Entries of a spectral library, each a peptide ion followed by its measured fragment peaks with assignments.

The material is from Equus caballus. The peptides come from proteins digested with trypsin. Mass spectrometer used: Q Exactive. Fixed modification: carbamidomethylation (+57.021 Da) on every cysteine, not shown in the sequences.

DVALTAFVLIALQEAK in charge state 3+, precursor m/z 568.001
101.071 / 8 [immonium Q]
120.081 / 43 [immonium F]
127.087 / 12
129.102 / 16 [y1-H2O]
130.086 / 3 [y1-NH3]
136.076 / 12
142.086 / 11
145.097 / 5 [internal TA-CO]
147.113 / 12 [y1]
157.134 / 17 [internal AL-CO]
165.070 / 4
166.086 / 7
169.097 / 6
170.096 / 6
173.092 / 8 [internal TA]
185.056 / 4
185.129 / 17 [internal AL]
187.108 / 100 [a2]
189.127 / 5
197.129 / 5 [internal LT-H2O]
199.181 / 9 [internal LI-CO]
203.139 / 6
205.122 / 5
207.113 / 3
215.103 / 33 [b2]
215.139 / 4 [internal LT]
218.150 / 13 [y2]
219.113 / 6 [internal AF]
219.149 / 6 [internal FV-CO]
227.175 / 5 [internal LI]
235.108 / 11
242.150 / 11 [internal LQ]
243.117 / 78
247.144 / 5 [internal FV]
253.118 / 13
258.109 / 7 [internal QE]
268.166 / 14 [internal ALT-H2O]
272.088 / 14
286.140 / 17 [b3]
286.176 / 8 [internal ALT]
298.212 / 5 [internal LIA]
313.187 / 6 [internal ALQ]
318.181 / 3 [internal AFV]
320.160 / 8 [internal TAF]
329.145 / 5 [internal QEA]
329.182 / 11 [y3-H2O]
339.202 / 5
347.192 / 7 [y3]
371.193 / 5 [internal LQE]
419.229 / 4 [internal TAFV]
440.215 / 5
442.229 / 5 [internal ALQE]
457.241 / 5 [y4-H2O]
458.224 / 9 [y4-NH3]
475.252 / 8 [y4]
513.267 / 3
553.300 / 7 [b6-H2O]
571.308 / 4 [b6]
588.336 / 15 [y5]
659.373 / 25 [y6]
718.377 / 3 [b7]
772.456 / 15 [y7]
885.540 / 11 [y8]
984.609 / 3 [y9]
Estimated confidence: 99%